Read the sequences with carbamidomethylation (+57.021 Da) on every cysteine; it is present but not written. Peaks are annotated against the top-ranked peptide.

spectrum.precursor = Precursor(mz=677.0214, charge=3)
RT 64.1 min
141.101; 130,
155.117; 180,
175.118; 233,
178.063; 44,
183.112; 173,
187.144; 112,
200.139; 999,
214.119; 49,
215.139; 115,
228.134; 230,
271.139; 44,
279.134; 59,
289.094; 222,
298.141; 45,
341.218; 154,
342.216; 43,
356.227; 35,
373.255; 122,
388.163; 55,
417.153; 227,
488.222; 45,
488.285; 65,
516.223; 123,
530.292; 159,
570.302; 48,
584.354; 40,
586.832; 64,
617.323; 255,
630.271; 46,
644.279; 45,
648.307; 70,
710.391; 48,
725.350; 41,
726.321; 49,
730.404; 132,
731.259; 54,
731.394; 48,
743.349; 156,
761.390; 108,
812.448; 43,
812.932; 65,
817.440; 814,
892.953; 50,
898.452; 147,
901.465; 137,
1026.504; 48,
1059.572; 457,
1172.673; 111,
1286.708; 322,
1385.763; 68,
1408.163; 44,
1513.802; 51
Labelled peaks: 175.118 (y1 +R) | 373.255 (y3 +VV) | 488.285 (y4 +D) | 617.323 (y5 +E) | 730.404 (y6 +L) | 817.440 (y7 +S) | 1059.572 (y8 +K(gg)) | 530.292 (y8^2) | 1172.673 (y9 +I) | 586.832 (y9^2) | 1286.708 (y10 +N) | 1385.763 (y11 +V) | 901.465 (y14^2 +CQQ) | 228.134 (b2 +NI) | 388.163 (b3 +C) | 516.223 (b4 +Q) | 644.279 (b5 +Q) | 743.349 (b6 +V) | 356.227 (y3-17) | 812.448 (y13-18^2) | 812.932 (y13-17^2) | 892.953 (y14-17^2) | 726.321 (b6-17) | 200.139 (a2) | 214.119 (int(VN)) | 289.094 (int(CQ)) | 417.153 (int(CQQ))
Peptide candidates:
- NICQQVNIK(gg)SLEDVVR [99%]
Elemental formula: C84H145N27O29S
Calculated monoisotopic mass: 2028.0422 Da
Error: +0.1 ppm
Matched intensity: 73%
Source protein: Eukaryotic translation initiation factor 3 subunit A (Eif3a, P23116)
Residues: 76-91
Likely co-fragmented peptide: TILQHLSEAWR, 2+, precursor 677.37. Ions: 215.139 (b2) | 648.307 (y5) | 761.390 (y6) | 898.452 (y7) | 1026.504 (y8)

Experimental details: The origin of the sample is Mus musculus. Proteins were subjected to digestion with trypsin. Data were collected with HCD fragmentation on Q Exactive.